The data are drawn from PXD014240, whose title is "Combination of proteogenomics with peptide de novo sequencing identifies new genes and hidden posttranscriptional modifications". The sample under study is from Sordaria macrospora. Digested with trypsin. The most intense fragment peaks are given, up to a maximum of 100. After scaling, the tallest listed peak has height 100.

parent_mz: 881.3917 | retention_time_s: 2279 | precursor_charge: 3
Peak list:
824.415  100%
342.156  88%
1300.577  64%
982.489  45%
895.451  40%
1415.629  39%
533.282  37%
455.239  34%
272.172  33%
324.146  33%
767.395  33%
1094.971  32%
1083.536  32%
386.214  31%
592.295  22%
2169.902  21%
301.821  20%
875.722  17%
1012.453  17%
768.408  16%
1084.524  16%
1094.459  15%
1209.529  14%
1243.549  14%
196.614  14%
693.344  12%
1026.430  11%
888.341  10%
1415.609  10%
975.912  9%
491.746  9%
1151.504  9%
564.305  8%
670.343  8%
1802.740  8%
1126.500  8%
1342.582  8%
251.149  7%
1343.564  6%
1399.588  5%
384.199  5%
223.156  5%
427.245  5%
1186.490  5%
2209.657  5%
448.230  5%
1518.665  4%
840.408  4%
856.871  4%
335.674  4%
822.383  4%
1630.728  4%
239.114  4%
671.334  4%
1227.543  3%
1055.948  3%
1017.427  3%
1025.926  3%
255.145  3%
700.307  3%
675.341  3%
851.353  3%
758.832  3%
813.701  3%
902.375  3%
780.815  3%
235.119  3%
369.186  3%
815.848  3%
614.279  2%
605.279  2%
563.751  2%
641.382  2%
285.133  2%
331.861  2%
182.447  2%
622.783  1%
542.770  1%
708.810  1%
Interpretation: GFHIHTFGDNTN[Deamidated]GC[Carbamidomethyl]TSAGPHFNPR
Conf.: almost certain
Alternatives: none in contention
PTMs: deamidation on N12 and carbamidomethylation on C14
Formula: C114H160N36O36S
Calculated monoisotopic mass: 2641.1517 Da
Precursor mass error: +0.6 ppm
Bonds covered: 19 of 23
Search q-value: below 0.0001
Protein: Superoxide dismutase [Cu-Zn] (SMACR_05035, A0A8S9A5J0)
Protein's organism: Sordaria macrospora
Precursor neutral mass: 2641.153 Da
Order taken from the database: G1-H3, G8-D9, P23-R24
Fragment assignments: 824.42 is y7, 342.16 is b3, 1300.58 is y12, 982.49 is y9, 895.45 is y8, 533.28 is y4, 455.24 is b4, 272.17 is y2, 324.15 is b3-H2O, 767.40 is y6, 1083.54 is y10, 386.21 is y3, 592.30 is b5, 2169.90 is y20-H2O, 875.72 is precursor-NH3^3, 1012.45 is b9, 1094.46 is y20^2, 1209.53 is b11-H2O, 1243.55 is y11, 693.34 is b6, 1415.61 is y13, 491.75 is y9^2, 564.31 is a5, 670.34 is y5, 1802.74 is y17, 1126.50 is b10, 1342.58 is b12, 251.15 is internal HI, 1399.59 is b13, 384.20 is y6^2, 223.16 is internal HI-CO, 427.25 is a4, 448.23 is y8^2, 840.41 is b7, 335.67 is y5^2, 1630.73 is y15, 239.11 is internal HT, 1227.54 is b11, 1017.43 is y19-NH3^2, 1025.93 is y19^2, 255.15 is y2-NH3, 700.31 is b13^2, 675.34 is b6-H2O, 758.83 is y14^2, 235.12 is internal PH, 369.19 is y3-NH3, 815.85 is y15^2, 614.28 is b11^2, 605.28 is b11-H2O^2, 563.75 is b10^2, 285.13 is internal FH